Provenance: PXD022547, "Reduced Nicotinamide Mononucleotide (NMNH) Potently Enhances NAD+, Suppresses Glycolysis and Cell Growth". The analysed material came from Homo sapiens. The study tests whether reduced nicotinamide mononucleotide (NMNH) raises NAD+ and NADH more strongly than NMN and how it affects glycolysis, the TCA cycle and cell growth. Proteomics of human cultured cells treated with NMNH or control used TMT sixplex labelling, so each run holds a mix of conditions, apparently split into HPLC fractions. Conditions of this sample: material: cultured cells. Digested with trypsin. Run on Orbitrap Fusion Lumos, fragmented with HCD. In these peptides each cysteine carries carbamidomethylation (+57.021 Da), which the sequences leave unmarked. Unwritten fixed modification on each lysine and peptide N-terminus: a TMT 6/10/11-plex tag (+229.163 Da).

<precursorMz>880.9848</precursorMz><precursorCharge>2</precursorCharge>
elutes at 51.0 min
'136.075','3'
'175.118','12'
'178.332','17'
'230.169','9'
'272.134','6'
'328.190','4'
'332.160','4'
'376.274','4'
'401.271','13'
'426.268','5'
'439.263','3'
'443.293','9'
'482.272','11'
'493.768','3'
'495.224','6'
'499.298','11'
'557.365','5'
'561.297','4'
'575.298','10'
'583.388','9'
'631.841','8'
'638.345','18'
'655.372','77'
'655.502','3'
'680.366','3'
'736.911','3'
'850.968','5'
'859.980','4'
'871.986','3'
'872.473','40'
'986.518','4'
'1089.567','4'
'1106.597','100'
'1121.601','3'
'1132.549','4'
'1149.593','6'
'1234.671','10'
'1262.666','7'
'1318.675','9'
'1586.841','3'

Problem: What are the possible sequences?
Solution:
* GRPDPYAYIPLNR - 99%

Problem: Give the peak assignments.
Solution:
  136.08 imm Y
  175.12 y1
  230.17 cleaved tag
  272.13 y2-NH3
  332.16 int PYA
  426.27 b2-NH3
  443.29 b2
  482.27 y4-NH3
  493.77 b7^2
  495.22 int PYAY
  499.30 y4
  575.30 b8^2
  631.84 b9^2
  638.35 b4-NH3
  655.37 b4
  680.37 b10^2
  736.91 b11^2
  871.99 precursor-H2O^2
  872.47 precursor-NH3^2
  986.52 b7
  1089.57 y9-NH3
  1106.60 y9
  1121.60 a8
  1132.55 b8-NH3
  1149.59 b8
  1234.67 a9
  1262.67 b9
  1318.68 y11
  1586.84 b12

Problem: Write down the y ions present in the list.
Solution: y1, y4, y9 and y11.

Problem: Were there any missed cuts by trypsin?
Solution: No, none.

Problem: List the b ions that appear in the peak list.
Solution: b2, b4, b7, b8, b9, b10, b11 and b12.

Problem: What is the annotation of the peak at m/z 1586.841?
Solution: Peak m/z 1586.841 -> b12: the first 12 residues (GRPDPYAYIPLN), charge 1+.